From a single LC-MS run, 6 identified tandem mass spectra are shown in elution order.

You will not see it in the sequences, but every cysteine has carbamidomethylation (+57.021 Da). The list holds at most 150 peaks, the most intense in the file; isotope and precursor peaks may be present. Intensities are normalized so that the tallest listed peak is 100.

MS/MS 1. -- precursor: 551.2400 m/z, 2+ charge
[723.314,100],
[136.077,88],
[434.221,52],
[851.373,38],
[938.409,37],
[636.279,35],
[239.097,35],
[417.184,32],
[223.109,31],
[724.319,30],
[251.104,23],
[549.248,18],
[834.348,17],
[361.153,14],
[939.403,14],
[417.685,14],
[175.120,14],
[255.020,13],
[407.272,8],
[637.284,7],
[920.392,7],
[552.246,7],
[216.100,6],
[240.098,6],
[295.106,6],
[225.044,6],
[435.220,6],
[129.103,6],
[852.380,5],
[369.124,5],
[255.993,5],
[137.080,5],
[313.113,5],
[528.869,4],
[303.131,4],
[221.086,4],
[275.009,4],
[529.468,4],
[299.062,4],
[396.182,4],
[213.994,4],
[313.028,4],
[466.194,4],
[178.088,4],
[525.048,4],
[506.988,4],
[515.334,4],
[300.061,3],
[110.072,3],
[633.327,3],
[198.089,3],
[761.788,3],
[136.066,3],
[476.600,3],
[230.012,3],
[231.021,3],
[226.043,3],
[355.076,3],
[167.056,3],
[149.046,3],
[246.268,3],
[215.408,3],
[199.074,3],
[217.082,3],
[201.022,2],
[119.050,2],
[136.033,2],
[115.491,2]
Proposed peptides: {"YSQSSDGAMR": 0.99}
Elemental formula: C43H68N14O18S | Intensity explained: 72% | Bonds covered: 7 of 9 | Protein: Interferon-inducible GTPase 5 (IRGC, Q6NXR0) | Neutral mass: 1100.465 Da
Matched peaks: 136.077 imm(Y); 137.080 imm(Y) 13C; 175.120 y1; 198.089 internal SQ-H2O; 216.100 internal SQ; 223.109 a2; 251.104 b2; 303.131 internal SQS; 361.153 b3-H2O; 417.184 y8-H2O^2+; 417.685 y8-H2O^2+ 13C; 434.221 y4; 466.194 b4; 549.248 y5; 636.279 y6; 637.284 y6 13C; 723.314 y7; 724.319 y7 13C; 834.348 y8-NH3; 851.373 y8; 852.380 y8 13C; 920.392 y9-H2O; 938.409 y9

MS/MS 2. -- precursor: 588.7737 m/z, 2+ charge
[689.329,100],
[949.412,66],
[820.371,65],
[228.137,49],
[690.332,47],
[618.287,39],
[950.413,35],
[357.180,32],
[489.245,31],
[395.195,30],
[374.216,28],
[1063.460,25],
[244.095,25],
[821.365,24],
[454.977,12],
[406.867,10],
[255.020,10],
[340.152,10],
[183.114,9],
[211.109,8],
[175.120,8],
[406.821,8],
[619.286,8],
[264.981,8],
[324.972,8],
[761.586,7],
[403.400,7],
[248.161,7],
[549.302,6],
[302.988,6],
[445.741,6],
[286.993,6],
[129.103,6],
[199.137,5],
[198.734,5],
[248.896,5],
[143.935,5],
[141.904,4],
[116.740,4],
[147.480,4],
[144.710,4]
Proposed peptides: {"LNEMAEDAQR": 0.99}
Elemental formula: C46H77N15O19S | Intensity explained: 74% | Bonds covered: 8 of 9 | Protein: Interferon-inducible GTPase 5 (IRGC, Q6NXR0) | Neutral mass: 1175.533 Da
Matched peaks: 175.120 y1; 211.109 b2-NH3; 228.137 b2; 244.095 internal NE; 340.152 b3-NH3; 357.180 b3; 374.216 y3; 489.245 y4; 618.287 y5; 619.286 y5 13C; 689.329 y6; 690.332 y6 13C; 820.371 y7; 949.412 y8; 950.413 y8 13C; 1063.460 y9

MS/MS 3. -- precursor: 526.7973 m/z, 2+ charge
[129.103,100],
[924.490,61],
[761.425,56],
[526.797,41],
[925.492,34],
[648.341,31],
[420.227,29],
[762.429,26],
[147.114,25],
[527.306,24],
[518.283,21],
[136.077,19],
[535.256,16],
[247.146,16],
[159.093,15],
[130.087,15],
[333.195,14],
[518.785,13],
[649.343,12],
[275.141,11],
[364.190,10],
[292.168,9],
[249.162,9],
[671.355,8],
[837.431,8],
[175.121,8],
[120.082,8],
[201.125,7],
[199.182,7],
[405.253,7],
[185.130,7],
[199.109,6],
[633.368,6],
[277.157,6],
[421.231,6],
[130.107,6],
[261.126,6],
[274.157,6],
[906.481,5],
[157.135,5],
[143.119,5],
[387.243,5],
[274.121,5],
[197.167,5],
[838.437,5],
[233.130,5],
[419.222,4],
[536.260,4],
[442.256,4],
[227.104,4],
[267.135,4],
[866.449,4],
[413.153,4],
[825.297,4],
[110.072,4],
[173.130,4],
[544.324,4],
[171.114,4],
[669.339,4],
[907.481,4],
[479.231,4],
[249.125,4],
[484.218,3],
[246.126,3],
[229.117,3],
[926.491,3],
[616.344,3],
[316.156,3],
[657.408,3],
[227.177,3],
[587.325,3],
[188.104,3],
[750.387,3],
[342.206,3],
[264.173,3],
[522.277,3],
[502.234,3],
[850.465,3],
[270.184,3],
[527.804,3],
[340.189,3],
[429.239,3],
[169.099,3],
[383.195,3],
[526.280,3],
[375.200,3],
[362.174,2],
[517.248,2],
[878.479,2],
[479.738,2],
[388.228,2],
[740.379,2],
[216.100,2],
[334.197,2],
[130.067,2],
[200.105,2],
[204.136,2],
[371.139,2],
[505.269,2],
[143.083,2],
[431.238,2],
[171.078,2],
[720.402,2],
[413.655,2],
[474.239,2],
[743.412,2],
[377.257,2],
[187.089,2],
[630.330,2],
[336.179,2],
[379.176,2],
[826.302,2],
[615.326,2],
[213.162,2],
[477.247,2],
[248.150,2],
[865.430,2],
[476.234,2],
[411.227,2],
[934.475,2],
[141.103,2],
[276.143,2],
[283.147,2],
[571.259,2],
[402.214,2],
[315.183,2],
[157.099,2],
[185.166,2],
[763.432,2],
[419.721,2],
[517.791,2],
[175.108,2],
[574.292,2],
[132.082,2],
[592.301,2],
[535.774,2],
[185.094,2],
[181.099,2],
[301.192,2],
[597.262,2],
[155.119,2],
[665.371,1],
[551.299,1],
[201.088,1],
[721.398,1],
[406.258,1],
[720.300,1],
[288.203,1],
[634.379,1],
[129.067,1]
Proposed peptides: {"KYILDSWK": 0.99}
Elemental formula: C51H77N11O13 | Intensity explained: 68% | Bonds covered: 7 of 7 | Protein: Interferon-inducible GTPase 5 (IRGC, Q6NXR0) | Neutral mass: 1051.580 Da
Matched peaks: 129.103 y1-H2O; 130.087 y1-NH3; 130.107 y1-H2O 13C; 136.077 imm(Y); 147.114 y1; 159.093 imm(W); 199.182 internal IL-CO; 227.177 internal IL; 246.126 internal SW-CO; 249.162 internal YI-CO; 264.173 a2; 274.121 internal SW; 274.157 b2-H2O; 275.141 b2-NH3; 276.143 b2-NH3 13C; 277.157 internal YI; 292.168 b2; 315.183 y2-H2O; 333.195 y2; 334.197 y2 13C; 342.206 internal ILD; 377.257 a3; 387.243 b3-H2O; 388.228 b3-NH3; 402.214 y3-H2O; 405.253 b3; 406.258 b3 13C; 420.227 y3; 421.231 y3 13C; 429.239 internal ILDS; 502.234 internal LDSW; 505.269 internal YILD; 517.248 y4-H2O; 517.791 parent-H2O^2+; 518.283 parent-NH3^2+; 518.785 parent-NH3^2+ 13C; 526.797 parent^2+; 535.256 y4; 536.260 y4 13C; 616.344 b5-NH3; 630.330 y5-H2O; 633.368 b5; 648.341 y5; 649.343 y5 13C; 720.402 b6; 743.412 y6-H2O; 761.425 y6; 762.429 y6 13C; 763.432 y6 13C2; 878.479 a7; 906.481 b7; 907.481 b7 13C; 924.490 y7; 925.492 y7 13C; 926.491 y7 13C2

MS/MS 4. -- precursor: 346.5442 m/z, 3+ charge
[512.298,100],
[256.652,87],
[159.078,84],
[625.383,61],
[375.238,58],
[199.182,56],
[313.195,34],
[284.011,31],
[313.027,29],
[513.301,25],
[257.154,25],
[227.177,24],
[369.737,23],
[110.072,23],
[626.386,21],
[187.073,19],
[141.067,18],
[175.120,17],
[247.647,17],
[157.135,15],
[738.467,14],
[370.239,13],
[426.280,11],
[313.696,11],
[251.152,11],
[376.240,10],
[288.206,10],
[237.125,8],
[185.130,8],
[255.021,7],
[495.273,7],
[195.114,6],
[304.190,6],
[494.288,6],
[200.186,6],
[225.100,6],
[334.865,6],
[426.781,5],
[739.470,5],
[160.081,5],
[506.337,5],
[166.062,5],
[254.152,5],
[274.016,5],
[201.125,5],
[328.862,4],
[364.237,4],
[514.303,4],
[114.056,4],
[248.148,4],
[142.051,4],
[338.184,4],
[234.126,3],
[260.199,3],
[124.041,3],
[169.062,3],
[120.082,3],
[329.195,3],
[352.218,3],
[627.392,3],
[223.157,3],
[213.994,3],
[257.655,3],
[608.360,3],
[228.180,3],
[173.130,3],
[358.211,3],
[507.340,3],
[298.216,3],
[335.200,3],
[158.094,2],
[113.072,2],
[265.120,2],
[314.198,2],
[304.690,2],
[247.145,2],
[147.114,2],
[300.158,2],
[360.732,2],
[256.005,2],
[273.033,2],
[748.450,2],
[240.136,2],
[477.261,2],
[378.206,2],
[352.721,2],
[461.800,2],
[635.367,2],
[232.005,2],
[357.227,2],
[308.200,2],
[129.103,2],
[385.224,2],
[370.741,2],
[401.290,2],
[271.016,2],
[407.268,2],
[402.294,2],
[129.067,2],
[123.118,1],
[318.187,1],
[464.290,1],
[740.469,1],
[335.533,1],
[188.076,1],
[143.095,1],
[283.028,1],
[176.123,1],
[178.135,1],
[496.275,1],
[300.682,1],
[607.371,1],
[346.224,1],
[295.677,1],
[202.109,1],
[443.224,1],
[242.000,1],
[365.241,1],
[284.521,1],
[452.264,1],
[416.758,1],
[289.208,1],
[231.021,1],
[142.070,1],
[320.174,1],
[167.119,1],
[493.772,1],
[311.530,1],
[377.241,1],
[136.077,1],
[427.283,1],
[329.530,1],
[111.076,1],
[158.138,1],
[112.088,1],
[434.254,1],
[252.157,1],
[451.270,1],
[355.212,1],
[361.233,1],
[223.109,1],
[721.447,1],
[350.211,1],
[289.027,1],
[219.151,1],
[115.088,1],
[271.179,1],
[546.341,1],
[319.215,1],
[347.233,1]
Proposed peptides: {"DALLIHSLR": 0.99}
Elemental formula: C46H80N14O13 | Intensity explained: 79% | Bonds covered: 8 of 8 | Protein: Interferon-inducible GTPase 5 (IRGC, Q6NXR0) | Neutral mass: 1036.611 Da
Matched peaks: 110.072 imm(H); 111.076 imm(H) 13C; 112.088 imm(R-NH3); 157.135 internal AL-CO; 158.094 y1-NH3; 158.138 internal AL-CO 13C; 159.078 a2; 160.081 a2 13C; 169.062 b2-H2O; 173.130 internal SL-CO; 175.120 y1; 176.123 y1 13C; 185.130 internal AL; 187.073 b2; 188.076 b2 13C; 199.182 internal LL-CO; 200.186 internal LL-CO 13C; 201.125 internal SL; 223.157 internal IH-CO; 225.100 internal HS; 227.177 internal LL; 228.180 internal LL 13C; 247.647 y4-H2O^2+; 248.148 y4-H2O^2+ 13C; 251.152 internal IH; 252.157 internal IH 13C; 256.652 y4^2+; 257.154 y4^2+ 13C; 257.655 y4^2+ 13C2; 271.179 y2-NH3; 284.521 y7^3+; 288.206 y2; 289.208 y2 13C; 298.216 internal ALL; 300.158 b3; 304.190 y5-H2O^2+; 304.690 y5-H2O^2+ 13C; 308.200 y8^3+; 313.195 y5^2+; 313.696 y5^2+ 13C; 314.198 y5^2+ 13C2; 320.174 internal IHS-H2O; 338.184 internal IHS; 357.227 y3-H2O; 358.211 y3-NH3; 360.732 y6-H2O^2+; 361.233 y6-H2O^2+ 13C; 364.237 internal LIH; 365.241 internal LIH 13C; 369.737 y6^2+; 370.239 y6^2+ 13C; 370.741 y6^2+ 13C2; 375.238 y3; 376.240 y3 13C; 377.241 y3 13C2; 426.280 y7^2+; 426.781 y7^2+ 13C; 427.283 y7^2+ 13C2; 451.270 internal LIHS; 461.800 y8^2+; 494.288 y4-H2O; 495.273 y4-NH3; 496.275 y4-NH3 13C; 512.298 y4; 513.301 y4 13C; 514.303 y4 13C2; 607.371 y5-H2O; 608.360 y5-NH3; 625.383 y5; 626.386 y5 13C; 627.392 y5 13C2; 721.447 y6-NH3; 738.467 y6; 739.470 y6 13C; 740.469 y6 13C2

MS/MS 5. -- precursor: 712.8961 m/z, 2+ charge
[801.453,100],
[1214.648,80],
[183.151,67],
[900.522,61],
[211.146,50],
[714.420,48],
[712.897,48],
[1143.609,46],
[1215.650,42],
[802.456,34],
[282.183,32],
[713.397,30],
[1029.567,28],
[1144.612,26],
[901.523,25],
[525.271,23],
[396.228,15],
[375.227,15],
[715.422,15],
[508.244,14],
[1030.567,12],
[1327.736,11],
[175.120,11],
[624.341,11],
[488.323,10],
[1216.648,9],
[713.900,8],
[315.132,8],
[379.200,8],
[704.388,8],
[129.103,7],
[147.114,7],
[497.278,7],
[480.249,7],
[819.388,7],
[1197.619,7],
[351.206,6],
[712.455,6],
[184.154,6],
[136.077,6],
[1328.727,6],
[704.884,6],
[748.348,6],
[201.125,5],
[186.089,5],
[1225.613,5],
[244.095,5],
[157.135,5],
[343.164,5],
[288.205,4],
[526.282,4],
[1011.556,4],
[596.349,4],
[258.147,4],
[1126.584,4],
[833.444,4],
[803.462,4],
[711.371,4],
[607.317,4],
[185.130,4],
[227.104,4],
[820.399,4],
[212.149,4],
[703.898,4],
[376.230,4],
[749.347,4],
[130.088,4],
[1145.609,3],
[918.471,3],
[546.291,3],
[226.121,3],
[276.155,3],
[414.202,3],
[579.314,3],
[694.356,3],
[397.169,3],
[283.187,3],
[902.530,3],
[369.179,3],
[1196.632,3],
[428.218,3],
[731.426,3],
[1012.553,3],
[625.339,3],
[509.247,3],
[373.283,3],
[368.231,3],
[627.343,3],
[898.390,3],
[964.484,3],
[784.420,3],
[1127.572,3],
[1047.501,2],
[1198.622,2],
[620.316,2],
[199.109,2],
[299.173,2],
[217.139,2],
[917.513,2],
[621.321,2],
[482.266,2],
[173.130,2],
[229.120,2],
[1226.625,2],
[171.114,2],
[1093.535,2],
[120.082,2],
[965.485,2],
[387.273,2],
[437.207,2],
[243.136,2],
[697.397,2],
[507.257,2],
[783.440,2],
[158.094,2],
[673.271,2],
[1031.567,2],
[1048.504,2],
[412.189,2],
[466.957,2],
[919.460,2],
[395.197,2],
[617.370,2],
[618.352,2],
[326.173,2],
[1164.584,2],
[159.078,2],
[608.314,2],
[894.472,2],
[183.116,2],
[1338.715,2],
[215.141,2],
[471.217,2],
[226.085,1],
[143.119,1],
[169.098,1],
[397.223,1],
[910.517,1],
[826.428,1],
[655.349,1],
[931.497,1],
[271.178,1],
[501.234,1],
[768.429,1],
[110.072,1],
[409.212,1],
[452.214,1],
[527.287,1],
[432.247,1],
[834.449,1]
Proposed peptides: {"PLANEVSPETVLR": 0.99}
Elemental formula: C62H105N17O21 | Intensity explained: 77% | Bonds covered: 11 of 12 | Protein: Interferon-inducible GTPase 5 (IRGC, Q6NXR0) | Neutral mass: 1423.778 Da
Matched peaks: 157.135 internal LA-CO; 158.094 y1-NH3; 173.130 internal TV-CO; 175.120 y1; 183.116 internal TV-H2O; 183.151 a2; 184.154 a2 13C; 185.130 internal LA; 186.089 internal AN; 199.109 internal PE-CO; 201.125 internal TV; 211.146 b2; 212.149 b2 13C; 226.085 internal NE-H2O; 227.104 internal PE; 229.120 internal EV; 244.095 internal NE; 271.178 y2-NH3; 282.183 b3; 283.187 b3 13C; 288.205 y2; 299.173 internal LAN; 315.132 internal ANE; 343.164 internal NEV; 368.231 a4; 379.200 b4-NH3; 387.273 y3; 396.228 b4; 414.202 internal ANEV; 428.218 internal LANE; 488.323 y4; 497.278 a5; 507.257 b5-H2O; 508.244 b5-NH3; 509.247 b5-NH3 13C; 525.271 b5; 596.349 a6; 607.317 b6-NH3; 617.370 y5; 624.341 b6; 625.339 b6 13C; 697.397 y6-NH3; 703.898 parent-H2O^2+; 704.388 parent-NH3^2+; 704.884 parent-NH3^2+ 13C; 712.897 parent^2+; 713.397 parent^2+ 13C; 713.900 parent^2+ 13C2; 783.440 y7-H2O; 784.420 y7-NH3; 801.453 y7; 802.456 y7 13C; 803.462 y7 13C2; 900.522 y8; 901.523 y8 13C; 902.530 y8 13C2; 919.460 b9-H2O; 1011.556 y9-H2O; 1012.553 y9-H2O 13C; 1029.567 y9; 1030.567 y9 13C; 1031.567 y9 13C2; 1126.584 y10-NH3; 1143.609 y10; 1144.612 y10 13C; 1145.609 y10 13C2; 1196.632 y11-H2O; 1197.619 y11-NH3; 1198.622 y11-NH3 13C; 1214.648 y11; 1215.650 y11 13C; 1216.648 y11 13C2; 1327.736 y12

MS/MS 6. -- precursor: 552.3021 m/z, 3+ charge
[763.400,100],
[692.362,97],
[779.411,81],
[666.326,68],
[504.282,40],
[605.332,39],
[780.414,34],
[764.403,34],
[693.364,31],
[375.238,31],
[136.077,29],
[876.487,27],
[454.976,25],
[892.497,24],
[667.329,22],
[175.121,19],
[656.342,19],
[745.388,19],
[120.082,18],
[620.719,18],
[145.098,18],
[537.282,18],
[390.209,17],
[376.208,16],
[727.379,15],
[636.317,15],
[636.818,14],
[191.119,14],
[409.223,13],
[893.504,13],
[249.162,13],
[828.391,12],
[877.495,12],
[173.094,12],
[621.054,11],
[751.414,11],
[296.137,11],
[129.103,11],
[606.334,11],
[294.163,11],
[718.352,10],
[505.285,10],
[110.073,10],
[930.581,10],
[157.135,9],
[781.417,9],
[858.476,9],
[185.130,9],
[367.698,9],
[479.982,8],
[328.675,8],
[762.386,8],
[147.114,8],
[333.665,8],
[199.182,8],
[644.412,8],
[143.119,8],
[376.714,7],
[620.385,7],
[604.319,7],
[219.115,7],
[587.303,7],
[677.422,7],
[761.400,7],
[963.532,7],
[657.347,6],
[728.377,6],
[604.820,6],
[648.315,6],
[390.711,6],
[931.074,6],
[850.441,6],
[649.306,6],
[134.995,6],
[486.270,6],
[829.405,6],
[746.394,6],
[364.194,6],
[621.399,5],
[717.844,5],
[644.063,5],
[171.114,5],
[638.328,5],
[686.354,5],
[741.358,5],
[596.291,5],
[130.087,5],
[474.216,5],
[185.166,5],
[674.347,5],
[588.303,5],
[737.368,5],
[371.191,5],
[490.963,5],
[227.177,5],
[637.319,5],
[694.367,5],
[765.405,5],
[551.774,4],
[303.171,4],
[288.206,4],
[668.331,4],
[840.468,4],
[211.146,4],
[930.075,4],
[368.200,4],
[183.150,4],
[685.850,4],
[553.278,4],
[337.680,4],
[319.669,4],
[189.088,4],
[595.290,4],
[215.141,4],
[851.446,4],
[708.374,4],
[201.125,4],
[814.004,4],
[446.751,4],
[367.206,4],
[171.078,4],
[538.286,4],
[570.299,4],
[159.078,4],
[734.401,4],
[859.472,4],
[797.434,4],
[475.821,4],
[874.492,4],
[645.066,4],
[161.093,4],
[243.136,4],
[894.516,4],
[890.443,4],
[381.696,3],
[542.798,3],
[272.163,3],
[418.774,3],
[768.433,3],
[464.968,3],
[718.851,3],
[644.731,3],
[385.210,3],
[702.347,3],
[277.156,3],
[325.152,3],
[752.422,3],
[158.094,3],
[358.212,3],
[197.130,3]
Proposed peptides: {"ASHLQELLASTESIR": 0.99}
Elemental formula: C70H119N21O25 | Intensity explained: 62% | Bonds covered: 13 of 14 | Protein: Interferon-inducible GTPase 5 (IRGC, Q6NXR0) | Neutral mass: 1653.884 Da
Matched peaks: 110.073 imm(H); 157.135 internal LA-CO; 158.094 y1-NH3; 159.078 b2; 161.093 internal ST-CO; 171.078 internal ST-H2O; 175.121 y1; 185.130 internal LA; 189.088 internal ST; 199.182 internal LL-CO; 201.125 internal SI; 215.141 internal EL-CO; 227.177 internal LL; 243.136 internal EL; 272.163 internal LAS; 288.206 y2; 294.163 y5-H2O^2+; 296.137 b3; 303.171 y5^2+; 325.152 b6-NH3^2+; 333.665 b6^2+; 337.680 y6-H2O^2+; 358.212 y3-NH3; 375.238 y3; 381.696 b7-NH3^2+; 390.209 b7^2+; 390.711 b7^2+ 13C; 409.223 b4; 446.751 b8^2+; 486.270 y4-H2O; 504.282 y4; 505.285 y4 13C; 537.282 b5; 538.286 b5 13C; 605.332 y5; 606.334 y5 13C; 638.328 a6; 648.315 b6-H2O; 649.306 b6-NH3; 666.326 b6; 667.329 b6 13C; 668.331 b6 13C2; 674.347 y6-H2O; 692.362 y6; 693.364 y6 13C; 694.367 y6 13C2; 745.388 y7-H2O; 746.394 y7-H2O 13C; 751.414 a7; 752.422 a7 13C; 761.400 b7-H2O; 762.386 b7-NH3; 763.400 y7; 764.403 y7 13C; 765.405 y7 13C2; 779.411 b7; 780.414 b7 13C; 781.417 b7 13C2; 858.476 y8-H2O; 874.492 b8-H2O; 876.487 y8; 877.495 y8 13C; 892.497 b8; 893.504 b8 13C; 963.532 b9

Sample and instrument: Organism(s): Homo sapiens. The experiment used HCD for fragmentation.